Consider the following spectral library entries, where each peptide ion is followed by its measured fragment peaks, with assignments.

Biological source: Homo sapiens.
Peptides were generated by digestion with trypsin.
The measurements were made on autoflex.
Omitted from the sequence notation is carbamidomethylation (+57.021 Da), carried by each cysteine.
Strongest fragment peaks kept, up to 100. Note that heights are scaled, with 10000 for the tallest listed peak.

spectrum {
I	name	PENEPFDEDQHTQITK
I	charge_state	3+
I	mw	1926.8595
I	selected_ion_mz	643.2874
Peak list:
729.844 : 10000 "y12++"
851.390 : 5850 "y14++"
637.623 : 5651 "p-NH3+++"
916.409 : 4724 "y15++ M+1"
610.306 : 4579
470.187 : 4399 "b4"
915.909 : 3830 "y15++"
637.291 : 3294 "p-H2O+++"
829.332 : 3007 "b7"
727.409 : 2789 "y6"
794.874 : 2630
882.882 : 1896 "b15-NH3++"
631.614 : 1788
199.104 : 1755 "a2"
342.141 : 1705
757.915 : 1698
784.809 : 1647
609.978 : 1596
707.843 : 1583
806.915 : 1571
806.420 : 1456
550.272 : 1437 "y9++"
882.373 : 1392 "b15-H2O++"
785.348 : 1315
341.145 : 1258 "b3"
575.656 : 1245
550.782 : 1174
562.911 : 1174
361.243 : 1155 "y3"
590.353 : 1150 "y5"
610.933 : 1143
611.928 : 1098
406.113 : 1092
832.352 : 1092 "b14-NH3++"
558.563 : 1085
832.844 : 1054
609.604 : 1047
868.886 : 1047
261.118 : 1035
570.603 : 1028
550.727 : 1021
775.811 : 983 "b13-NH3++"
527.272 : 971
876.875 : 951
721.839 : 945
609.896 : 938
797.361 : 926
619.605 : 919
785.868 : 919
885.844 : 913
535.761 : 906
794.369 : 906 "y13++"
540.911 : 894
759.852 : 894
542.266 : 887
572.557 : 881
610.995 : 881
794.351 : 881
314.149 : 875
477.230 : 875 "y8-NH3++"
970.379 : 875
813.950 : 862
419.230 : 849 "y7-H2O++"
921.880 : 843
215.126 : 830
720.780 : 817
471.177 : 811
729.659 : 804
590.747 : 798
894.255 : 798
1073.389 : 798 "b9"
209.093 : 792 "b2-H2O"
691.353 : 766
629.623 : 753
921.895 : 753
489.299 : 747 "y4"
725.319 : 747
361.153 : 741
720.314 : 741
813.365 : 741
891.384 : 734 "b15++"
681.820 : 721
844.377 : 715
681.310 : 702 "y11++"
538.635 : 696
671.765 : 690
676.783 : 690
780.860 : 690
778.328 : 677
915.931 : 677
953.420 : 677
480.247 : 670
789.866 : 670
786.859 : 658
841.372 : 658
611.740 : 651
714.263 : 651
851.875 : 651
891.869 : 645
595.311 : 638
}
Probability: 99%

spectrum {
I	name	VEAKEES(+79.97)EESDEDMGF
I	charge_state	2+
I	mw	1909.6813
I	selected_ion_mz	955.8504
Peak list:
779.273 : 10000 "b13++"
730.286 : 5869 "b13-H3PO4++"
800.272 : 4421 "y7"
906.855 : 4285 "p-H3PO4++"
825.322 : 3503
1111.413 : 3367 "b9"
947.340 : 2952 "p-NH3++"
770.267 : 2930 "b13-H2O++"
447.134 : 2815 "int. SDED"
795.811 : 2708 "b14-H3PO4++"
657.237 : 2462 "b11++"
898.351 : 2317
884.388 : 2252 "b8-H3PO4"
687.327 : 2195
360.103 : 2103 "int. DED"
913.465 : 2015
1014.439 : 1946
557.290 : 1827 "b5"
897.850 : 1775
721.284 : 1763
800.388 : 1719
946.435 : 1714
491.139 : 1658 "int. DEDM"
578.174 : 1648
354.155 : 1600
686.333 : 1595 "b6"
1557.549 : 1561 "b13"
848.380 : 1395
873.805 : 1385
946.848 : 1385 "p-H2O++"
229.116 : 1316 "b2"
576.184 : 1299
755.362 : 1250 "b7-H3PO4"
640.271 : 1242
958.197 : 1180
958.388 : 1168
786.323 : 1163
1009.457 : 1154
844.790 : 1141 "b14++"
792.352 : 1054
908.422 : 1049
215.139 : 1023
635.193 : 1014
909.395 : 962
791.839 : 949
1309.585 : 949
711.261 : 940
755.349 : 936
672.244 : 931
713.241 : 923 "y6"
837.389 : 923
699.346 : 918
645.337 : 897
958.825 : 870
908.839 : 857
355.154 : 853
315.168 : 848
598.216 : 844 "y5"
730.231 : 835
824.332 : 831
816.322 : 826
911.305 : 826 "y8-H2O"
1100.473 : 826 "b10-H3PO4"
429.123 : 822
621.283 : 813
906.960 : 809
470.172 : 804
695.246 : 796
785.332 : 792
798.291 : 782
838.321 : 782
722.263 : 778
1069.486 : 770
797.097 : 752
933.355 : 752
600.322 : 748
469.170 : 743 "y4"
656.203 : 739
456.239 : 735
681.750 : 735
710.768 : 730
1042.723 : 730
327.163 : 726
1121.537 : 721
618.827 : 717
864.321 : 717
1344.543 : 713 "b12-H3PO4"
1116.429 : 709
889.346 : 704
929.323 : 704 "y8"
602.322 : 699
781.813 : 691
793.311 : 691
599.252 : 687
608.747 : 687
759.795 : 682
659.744 : 677
908.911 : 673
541.741 : 669
802.907 : 669
}
Probability: 99%

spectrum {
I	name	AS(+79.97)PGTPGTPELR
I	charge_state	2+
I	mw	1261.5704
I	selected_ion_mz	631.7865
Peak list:
769.416 : 10000 "y7"
582.802 : 8999 "p-H3PO4++"
573.796 : 2598
396.187 : 2537 "b5-H3PO4"
512.773 : 1857 "y10++"
378.176 : 1815
927.485 : 1360 "y9"
672.364 : 1281 "y6"
552.276 : 1157
514.293 : 1084 "y4"
727.404 : 856
353.146 : 847
870.460 : 703 "y8"
476.152 : 598 "b5-H2O"
504.269 : 555 "y10-NH3++"
531.286 : 543
547.284 : 520 "y11-H3PO4++"
784.428 : 439
307.139 : 413
503.767 : 393 "y10-H2O++"
426.729 : 352 "y8-H2O++"
615.345 : 335 "y5"
385.215 : 325 "y7++"
928.501 : 319
368.190 : 306
725.387 : 298
252.098 : 293
288.200 : 282 "y2"
335.133 : 276
543.274 : 263
210.120 : 249
564.793 : 247
751.403 : 241 "y7-H2O"
560.785 : 236
547.794 : 227
295.136 : 222 "b4-H3PO4"
624.288 : 216
910.474 : 215 "y9-NH3"
928.472 : 210
303.173 : 204
584.285 : 201
376.209 : 193 "y7-H2O++"
878.403 : 184
224.102 : 182
490.764 : 178
1121.552 : 175
351.166 : 173
622.778 : 173 "p-H2O++"
607.283 : 172
565.287 : 170
522.113 : 161
577.294 : 160
257.136 : 158
384.148 : 155
239.046 : 154 "b2"
909.485 : 149 "y9-H2O"
1024.555 : 149 "y10"
211.128 : 148
590.253 : 147
651.306 : 143 "b8-H3PO4"
584.533 : 139
664.270 : 135
350.184 : 135
653.311 : 133
574.763 : 131
256.128 : 130 "int. PGT"
877.399 : 129 "b10-H3PO4"
624.273 : 126
556.778 : 124
578.757 : 124
581.767 : 121
929.492 : 118
393.126 : 116
623.298 : 115
708.356 : 112
361.147 : 112
728.398 : 111
296.136 : 108
481.752 : 107
545.784 : 104
582.760 : 104
269.128 : 104
537.278 : 103
532.236 : 102
808.442 : 102
675.840 : 101
580.607 : 101
}
Probability: 99%

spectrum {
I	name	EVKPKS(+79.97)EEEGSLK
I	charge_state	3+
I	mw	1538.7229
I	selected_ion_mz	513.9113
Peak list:
507.911 : 10000 "p-H2O+++"
475.584 : 7139
592.261 : 6528 "y10++"
475.246 : 5679
564.346 : 4673 "b5-H2O"
533.289 : 4148 "y5"
656.308 : 3911 "y11++"
274.187 : 3630
455.707 : 3445
685.330 : 2874
447.191 : 2688
662.335 : 2605 "y6"
791.363 : 2581 "y7"
556.284 : 2529
860.390 : 2100 "b7-H2O"
226.153 : 1953
404.248 : 1946 "y4"
543.773 : 1940
466.212 : 1831
438.189 : 1818
765.298 : 1805
607.329 : 1722 "y11-H3PO4++"
958.374 : 1691 "y8"
582.355 : 1632 "b5"
486.265 : 1575
481.252 : 1492 "p-H3PO4+++"
553.275 : 1351
209.055 : 1338
543.276 : 1306 "y10-H3PO4++"
607.314 : 1306
495.218 : 1274 "b8-H2O++"
431.201 : 1216
588.809 : 1210
686.322 : 1197
573.769 : 1191
525.271 : 1184
492.161 : 1178
862.411 : 1178
435.675 : 1172
684.328 : 1159
544.292 : 1146
413.699 : 1114
408.121 : 1101
436.254 : 1069 "b4-H2O"
508.258 : 1069
656.850 : 1050 "y12-H3PO4++"
183.110 : 1044
861.408 : 1044
809.343 : 1037
460.180 : 1011
389.105 : 1005
463.201 : 999
479.231 : 992
368.200 : 986
357.218 : 973 "b3"
446.698 : 973
811.337 : 967
502.257 : 960
391.167 : 947
612.806 : 947
352.161 : 941
390.191 : 928
506.197 : 922
438.237 : 916
648.322 : 916 "b12-H3PO4++"
842.389 : 909
625.324 : 903
679.302 : 890
970.492 : 883
391.704 : 877
535.265 : 877
334.668 : 858
321.184 : 851
583.755 : 851 "y10-NH3++"
618.270 : 845
447.230 : 839
583.263 : 839 "y10-H2O++"
406.647 : 833
747.292 : 826
447.170 : 820
347.223 : 813 "y3"
490.305 : 813
455.232 : 807 "b8-H3PO4++"
527.258 : 807
534.272 : 807
573.218 : 807
420.193 : 800
424.687 : 794
496.194 : 787
534.309 : 781
430.694 : 775 "b7-H2O++"
437.871 : 775
213.081 : 762
590.306 : 762
631.763 : 762 "b11-H2O++"
645.327 : 762
607.281 : 756
633.374 : 756
432.230 : 743
443.222 : 736
}
Probability: 99%